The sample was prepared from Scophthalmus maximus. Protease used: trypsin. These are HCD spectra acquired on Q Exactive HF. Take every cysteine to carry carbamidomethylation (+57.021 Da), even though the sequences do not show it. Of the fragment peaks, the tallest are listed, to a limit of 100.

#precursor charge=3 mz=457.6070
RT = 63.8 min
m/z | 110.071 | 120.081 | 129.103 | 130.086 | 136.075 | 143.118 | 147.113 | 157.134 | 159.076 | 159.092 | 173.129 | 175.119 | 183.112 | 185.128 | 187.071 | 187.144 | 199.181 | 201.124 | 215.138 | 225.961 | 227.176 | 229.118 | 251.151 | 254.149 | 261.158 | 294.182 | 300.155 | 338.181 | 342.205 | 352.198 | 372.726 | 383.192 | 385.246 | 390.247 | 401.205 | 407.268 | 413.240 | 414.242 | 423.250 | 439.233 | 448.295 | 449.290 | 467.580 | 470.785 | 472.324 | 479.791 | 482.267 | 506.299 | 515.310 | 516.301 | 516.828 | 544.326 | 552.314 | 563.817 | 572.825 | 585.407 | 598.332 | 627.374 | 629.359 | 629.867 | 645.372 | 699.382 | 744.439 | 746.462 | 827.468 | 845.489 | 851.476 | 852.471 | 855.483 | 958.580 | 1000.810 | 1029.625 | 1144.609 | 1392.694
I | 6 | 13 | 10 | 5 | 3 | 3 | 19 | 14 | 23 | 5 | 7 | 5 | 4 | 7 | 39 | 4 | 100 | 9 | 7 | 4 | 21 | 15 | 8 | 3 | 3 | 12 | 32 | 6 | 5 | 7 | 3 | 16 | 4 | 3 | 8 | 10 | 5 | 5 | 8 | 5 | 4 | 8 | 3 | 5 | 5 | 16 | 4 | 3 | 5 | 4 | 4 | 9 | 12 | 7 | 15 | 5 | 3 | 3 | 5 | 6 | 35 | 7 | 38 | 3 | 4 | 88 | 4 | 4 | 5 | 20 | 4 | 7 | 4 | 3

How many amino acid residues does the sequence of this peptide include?
It has 12 residues.

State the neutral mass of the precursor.
1369.799 Da, where the mass equals 3 times (m/z − 1.00728).

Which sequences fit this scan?
LLDALTVTHLFK
Probability correct: 0.99

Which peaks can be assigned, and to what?
147.113 -> y1, 294.182 -> y2, 407.268 -> y3, 544.326 -> y4, 645.372 -> y5, 744.439 -> y6, 372.726 -> y6²⁺, 845.489 -> y7, 423.250 -> y7²⁺, 958.580 -> y8, 479.791 -> y8²⁺, 1029.625 -> y9, 515.310 -> y9²⁺, 572.825 -> y10²⁺, 629.359 -> y11²⁺, 227.176 -> b2, 342.205 -> b3, 413.240 -> b4, 627.374 -> b6, 129.103 -> y1-H2O, 130.086 -> y1-NH3, 827.468 -> y7-H2O, 414.242 -> y7-H2O²⁺, 470.785 -> y8-H2O²⁺, 506.299 -> y9-H2O²⁺, 563.817 -> y10-H2O²⁺, 199.181 -> a2, 385.246 -> a4, 157.134 -> internal AL-CO, 159.076 -> internal DA-CO, 173.129 -> internal TV-CO, 183.112 -> internal TV-H2O, 185.128 -> internal AL, 187.071 -> internal DA, 187.144 -> internal LT-CO, 201.124 -> internal TV, 215.138 -> internal LT, 229.118 -> internal LD, 251.151 -> internal HL, 261.158 -> internal LF, 300.155 -> internal LDA, 338.181 -> internal VTH, 352.198 -> internal THL, 401.205 -> internal DALT, 439.233 -> internal TVTH, 110.071 -> imm H, 120.081 -> imm F

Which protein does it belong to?
Proteasome subunit alpha type (F2P81_003801, A0A6A4TF63), residues 60 to 71 (not unique: other genes encoding it, 1).

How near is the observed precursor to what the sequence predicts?
Calculated m/z 457.6063 implies an error of +1.6 ppm.